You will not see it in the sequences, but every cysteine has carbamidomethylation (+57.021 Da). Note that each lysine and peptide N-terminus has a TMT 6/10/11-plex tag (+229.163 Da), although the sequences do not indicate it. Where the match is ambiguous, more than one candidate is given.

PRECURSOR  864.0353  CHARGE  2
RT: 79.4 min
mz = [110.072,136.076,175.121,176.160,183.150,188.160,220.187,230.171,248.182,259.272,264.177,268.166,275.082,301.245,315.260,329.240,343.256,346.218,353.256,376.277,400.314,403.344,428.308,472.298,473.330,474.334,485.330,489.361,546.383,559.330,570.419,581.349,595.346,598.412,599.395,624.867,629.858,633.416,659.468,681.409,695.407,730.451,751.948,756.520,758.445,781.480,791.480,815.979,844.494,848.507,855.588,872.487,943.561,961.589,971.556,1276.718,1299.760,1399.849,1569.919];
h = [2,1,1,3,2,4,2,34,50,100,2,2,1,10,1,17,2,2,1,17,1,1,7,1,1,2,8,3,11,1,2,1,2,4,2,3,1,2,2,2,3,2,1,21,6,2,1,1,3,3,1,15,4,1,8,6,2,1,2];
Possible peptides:
1. VVGLCNVPIGIK (confidence 0.99)
Elemental formula: C73[13C]8H141N17[15N]2O19S | Monoisotopic mass: 1726.0581 Da | Mass error: -1.2 ppm | Cleavages seen: 11 of 11 | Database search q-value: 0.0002 | From protein: Probable 6-phospho-beta-glucosidase (licH, P46320) | Residues: 168-179 | Organism: Bacillus subtilis | Observed mass: 1726.056 Da | Stretches of unproven order: none
Identified fragments:
cleaved tag	230.17
internal PIG	268.17
a1	301.25
b1	329.24
y1	376.28
a2	400.31
b2	428.31
b3	485.33
y2	489.36
y3	546.38
a4	570.42
b4	598.41
y4	659.47
a5	730.45
y5	756.52
b5	758.45
a6	844.49
y6	855.59
b6	872.49
a7	943.56
b7	971.56
y10	1299.76

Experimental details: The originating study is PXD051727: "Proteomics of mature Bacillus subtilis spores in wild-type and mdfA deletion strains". Source species: Bacillus subtilis PY79. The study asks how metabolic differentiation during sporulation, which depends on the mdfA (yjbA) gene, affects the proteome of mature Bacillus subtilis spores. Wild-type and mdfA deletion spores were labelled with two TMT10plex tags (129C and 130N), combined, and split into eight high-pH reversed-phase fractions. The sample: strain: PY79; material: mature spores; extract: high pH reversed-phase peptide fraction; fraction: 8. The proteins were cleaved with trypsin. Analysis was carried out on Orbitrap Fusion.